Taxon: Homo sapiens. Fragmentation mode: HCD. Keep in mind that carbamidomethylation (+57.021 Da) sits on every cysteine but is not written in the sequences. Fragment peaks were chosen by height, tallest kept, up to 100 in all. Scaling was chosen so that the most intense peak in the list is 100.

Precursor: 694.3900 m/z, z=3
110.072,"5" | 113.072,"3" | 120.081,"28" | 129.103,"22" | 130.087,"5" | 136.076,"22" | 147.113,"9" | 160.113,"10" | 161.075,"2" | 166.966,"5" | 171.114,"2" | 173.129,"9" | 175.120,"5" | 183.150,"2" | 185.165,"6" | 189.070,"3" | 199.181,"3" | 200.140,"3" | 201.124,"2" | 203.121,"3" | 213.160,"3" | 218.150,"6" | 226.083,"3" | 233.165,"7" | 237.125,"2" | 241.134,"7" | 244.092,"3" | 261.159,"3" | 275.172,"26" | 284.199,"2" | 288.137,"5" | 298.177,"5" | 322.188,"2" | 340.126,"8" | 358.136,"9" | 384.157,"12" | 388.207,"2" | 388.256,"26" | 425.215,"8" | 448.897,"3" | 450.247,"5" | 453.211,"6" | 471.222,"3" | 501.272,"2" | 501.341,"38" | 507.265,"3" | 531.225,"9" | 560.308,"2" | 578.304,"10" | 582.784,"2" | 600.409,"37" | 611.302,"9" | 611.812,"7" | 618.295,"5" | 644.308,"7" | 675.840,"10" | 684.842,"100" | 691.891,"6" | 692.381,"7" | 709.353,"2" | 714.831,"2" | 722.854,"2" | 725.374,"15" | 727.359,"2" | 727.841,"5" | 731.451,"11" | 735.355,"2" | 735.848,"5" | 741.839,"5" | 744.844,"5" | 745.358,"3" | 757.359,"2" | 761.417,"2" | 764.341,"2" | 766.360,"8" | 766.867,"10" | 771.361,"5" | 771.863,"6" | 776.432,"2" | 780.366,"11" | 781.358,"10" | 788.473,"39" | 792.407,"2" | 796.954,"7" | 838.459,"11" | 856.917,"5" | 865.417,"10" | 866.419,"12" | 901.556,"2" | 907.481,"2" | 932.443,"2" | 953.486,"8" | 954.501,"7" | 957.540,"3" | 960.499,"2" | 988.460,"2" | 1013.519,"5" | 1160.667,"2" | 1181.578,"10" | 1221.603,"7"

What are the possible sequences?
1. IFYSPISITSALGMVLLGAK [0.90]

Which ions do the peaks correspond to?
ion	m/z
imm F	120.081
y1-18	129.103
y1-17	130.087
imm Y	136.076
y1	147.113
y2-18	200.140
y2-17	201.124
y2	218.150
a2	233.165
b2	261.159
y3	275.172
internal LLG	284.199
internal GMV	288.137
internal SPI	298.177
y4	388.256
y5	501.341
y6	600.409
y7	731.451
y8	788.473
y9	901.556
y12	1160.667

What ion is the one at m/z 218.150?
The identity of the m/z 218.150 peak is y2: the last 2 residues (AK), charge 1+.

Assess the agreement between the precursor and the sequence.
The error is -7.7 ppm relative to the theoretical m/z of 694.3954.

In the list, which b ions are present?
b2.